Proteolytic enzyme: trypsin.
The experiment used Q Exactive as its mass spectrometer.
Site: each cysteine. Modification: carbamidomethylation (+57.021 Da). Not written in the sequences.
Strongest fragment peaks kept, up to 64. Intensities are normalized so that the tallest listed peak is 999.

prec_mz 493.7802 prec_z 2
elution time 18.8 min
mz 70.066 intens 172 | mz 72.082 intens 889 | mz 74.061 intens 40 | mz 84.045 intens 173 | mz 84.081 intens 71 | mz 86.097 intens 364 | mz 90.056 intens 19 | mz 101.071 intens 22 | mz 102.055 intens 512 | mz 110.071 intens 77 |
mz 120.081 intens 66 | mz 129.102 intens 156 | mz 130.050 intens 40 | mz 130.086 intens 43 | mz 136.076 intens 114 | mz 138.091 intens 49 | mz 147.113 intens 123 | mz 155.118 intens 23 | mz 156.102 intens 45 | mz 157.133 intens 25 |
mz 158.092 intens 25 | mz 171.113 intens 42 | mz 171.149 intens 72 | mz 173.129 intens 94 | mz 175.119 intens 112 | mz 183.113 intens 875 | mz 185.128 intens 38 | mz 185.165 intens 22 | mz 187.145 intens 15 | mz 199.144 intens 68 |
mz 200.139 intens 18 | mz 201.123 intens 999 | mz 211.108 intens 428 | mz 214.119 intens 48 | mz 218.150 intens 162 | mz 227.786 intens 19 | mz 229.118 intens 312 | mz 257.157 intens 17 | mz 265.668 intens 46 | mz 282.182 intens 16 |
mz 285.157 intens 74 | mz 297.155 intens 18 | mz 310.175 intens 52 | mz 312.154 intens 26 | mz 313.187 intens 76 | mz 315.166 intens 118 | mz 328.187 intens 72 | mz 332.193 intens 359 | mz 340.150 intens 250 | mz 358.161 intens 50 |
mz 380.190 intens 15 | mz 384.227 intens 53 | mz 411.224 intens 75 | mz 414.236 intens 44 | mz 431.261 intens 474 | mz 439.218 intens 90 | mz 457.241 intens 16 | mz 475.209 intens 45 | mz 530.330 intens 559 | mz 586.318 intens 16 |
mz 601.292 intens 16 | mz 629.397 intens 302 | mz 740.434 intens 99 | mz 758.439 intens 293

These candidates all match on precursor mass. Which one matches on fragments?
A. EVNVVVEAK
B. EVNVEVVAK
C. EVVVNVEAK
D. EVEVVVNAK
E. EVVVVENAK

(D)
Matched b and y ions per candidate: 4 for A, 4 for B, 5 for C, 10 for D and 6 for E.

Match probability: 99%
Fragment annotation: [(147.113, "y1"), (218.150, "y2"), (332.193, "y3"), (431.261, "y4"), (530.330, "y5"), (265.668, "y5(2+)"), (629.397, "y6"), (758.439, "y7"), (229.118, "b2"), (358.161, "b3"), (129.102, "y1-18"), (130.086, "y1-17"), (200.139, "y2-18"), (315.166, "y3-17"), (414.236, "y4-17"), (257.157, "y5-17(2+)"), (740.434, "y7-18"), (211.108, "b2-18"), (340.150, "b3-18"), (439.218, "b4-18"), (102.055, "a1"), (201.123, "a2"), (171.149, "int(VV-28)"), (199.144, "int(VV)"), (214.119, "int(VN)"), (285.157, "int(VNA)"), (310.175, "int(VEV-18)"), (313.187, "int(VVN)"), (328.187, "int(VEV)"), (384.227, "int(VVNA)"), (72.082, "immonium V"), (84.045, "immonium E-18"), (84.081, "immonium K-17")]